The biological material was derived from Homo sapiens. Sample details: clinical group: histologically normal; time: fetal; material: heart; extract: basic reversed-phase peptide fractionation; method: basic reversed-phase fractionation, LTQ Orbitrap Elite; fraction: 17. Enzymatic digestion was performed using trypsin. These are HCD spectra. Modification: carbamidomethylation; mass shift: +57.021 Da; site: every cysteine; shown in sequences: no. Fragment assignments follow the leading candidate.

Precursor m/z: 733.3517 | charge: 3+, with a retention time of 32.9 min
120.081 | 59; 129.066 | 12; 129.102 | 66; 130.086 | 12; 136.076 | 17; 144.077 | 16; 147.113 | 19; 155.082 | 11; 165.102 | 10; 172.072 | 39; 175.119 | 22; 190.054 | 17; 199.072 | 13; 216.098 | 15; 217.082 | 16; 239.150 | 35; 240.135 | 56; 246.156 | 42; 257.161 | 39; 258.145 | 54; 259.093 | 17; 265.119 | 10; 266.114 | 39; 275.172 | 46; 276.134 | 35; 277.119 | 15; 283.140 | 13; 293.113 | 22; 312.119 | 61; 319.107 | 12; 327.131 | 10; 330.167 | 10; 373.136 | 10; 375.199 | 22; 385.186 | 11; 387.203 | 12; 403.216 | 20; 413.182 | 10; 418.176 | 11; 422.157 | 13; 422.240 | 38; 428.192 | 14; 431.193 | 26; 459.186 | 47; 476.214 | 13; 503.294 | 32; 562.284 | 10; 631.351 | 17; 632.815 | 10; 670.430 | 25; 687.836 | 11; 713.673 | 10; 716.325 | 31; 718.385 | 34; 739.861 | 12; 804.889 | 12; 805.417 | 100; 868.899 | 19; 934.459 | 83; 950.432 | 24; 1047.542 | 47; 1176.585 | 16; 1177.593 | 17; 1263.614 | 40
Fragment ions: 175.119 is y1, 246.156 is y2, 375.199 is y3, 503.294 is y4, 631.351 is y5, 718.385 is y6, 805.417 is y7, 403.216 is y7(2+), 934.459 is y8, 1047.542 is y9, 1176.585 is y10, 1263.614 is y11, 739.861 is y13(2+), 868.899 is y15(2+), 950.432 is y16(2+), 330.167 is int. SEL, 422.157 is int. YEE, 136.076 is imm(Y), 1177.593 is y10 M+1
Sequence: [Acetyl]-QKYEESQSELESSQKEAR
Reliability: 90%
Chemical formula: C90H144N26O38
Calculated monoisotopic mass: 2197.0135 Da
Precursor mass error: +9.0 ppm
Matched intensity: 35%
Cleavages seen: 14 of 17
Observed mass: 2197.033 Da